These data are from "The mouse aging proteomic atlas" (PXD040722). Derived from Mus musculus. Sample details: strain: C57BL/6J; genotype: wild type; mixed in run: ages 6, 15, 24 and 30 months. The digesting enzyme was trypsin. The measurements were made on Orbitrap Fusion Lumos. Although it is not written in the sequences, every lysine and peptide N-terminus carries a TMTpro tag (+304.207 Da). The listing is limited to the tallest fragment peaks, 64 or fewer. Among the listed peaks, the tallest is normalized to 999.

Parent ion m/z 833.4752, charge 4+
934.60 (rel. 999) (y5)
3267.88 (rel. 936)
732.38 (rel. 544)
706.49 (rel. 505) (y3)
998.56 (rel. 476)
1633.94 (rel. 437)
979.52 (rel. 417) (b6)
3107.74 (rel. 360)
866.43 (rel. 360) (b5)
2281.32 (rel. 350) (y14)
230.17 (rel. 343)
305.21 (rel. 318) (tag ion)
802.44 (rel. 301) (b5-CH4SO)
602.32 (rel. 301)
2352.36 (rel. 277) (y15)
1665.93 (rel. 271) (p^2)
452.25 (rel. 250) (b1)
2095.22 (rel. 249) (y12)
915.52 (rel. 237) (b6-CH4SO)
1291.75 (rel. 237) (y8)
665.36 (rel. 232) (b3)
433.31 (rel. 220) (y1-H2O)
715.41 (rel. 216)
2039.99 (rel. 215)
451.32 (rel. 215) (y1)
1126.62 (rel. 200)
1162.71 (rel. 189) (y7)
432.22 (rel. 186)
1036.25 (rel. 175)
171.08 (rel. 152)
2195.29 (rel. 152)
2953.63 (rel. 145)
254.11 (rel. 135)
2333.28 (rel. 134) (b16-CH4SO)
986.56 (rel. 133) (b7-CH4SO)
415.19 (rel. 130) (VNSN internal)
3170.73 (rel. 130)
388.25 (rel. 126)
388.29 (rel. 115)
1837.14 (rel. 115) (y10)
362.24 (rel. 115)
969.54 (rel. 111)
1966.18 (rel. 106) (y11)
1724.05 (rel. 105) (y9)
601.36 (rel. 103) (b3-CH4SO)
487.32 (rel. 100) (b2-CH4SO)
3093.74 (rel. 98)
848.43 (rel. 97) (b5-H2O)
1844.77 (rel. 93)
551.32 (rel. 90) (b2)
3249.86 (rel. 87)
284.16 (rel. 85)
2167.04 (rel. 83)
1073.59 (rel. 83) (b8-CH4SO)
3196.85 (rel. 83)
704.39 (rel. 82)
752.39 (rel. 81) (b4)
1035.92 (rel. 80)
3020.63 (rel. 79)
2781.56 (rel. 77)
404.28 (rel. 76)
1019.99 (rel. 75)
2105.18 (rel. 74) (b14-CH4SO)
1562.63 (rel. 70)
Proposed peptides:
1. M[Oxidation]VNSNLASVEELKEIDVEVRK - 0.99
Calculated mass: 3329.8686 Da
Share of listed intensity explained: 51%
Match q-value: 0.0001
Source protein: Pyruvate dehydrogenase E1 component subunit alpha, somatic form, mitochondrial (Pdha1, P35486)
Species: Mus musculus
Measured neutral mass: 3329.872 Da
Stretches of unproven order: S8-V9, I15-D16, V17-E18, V19-R20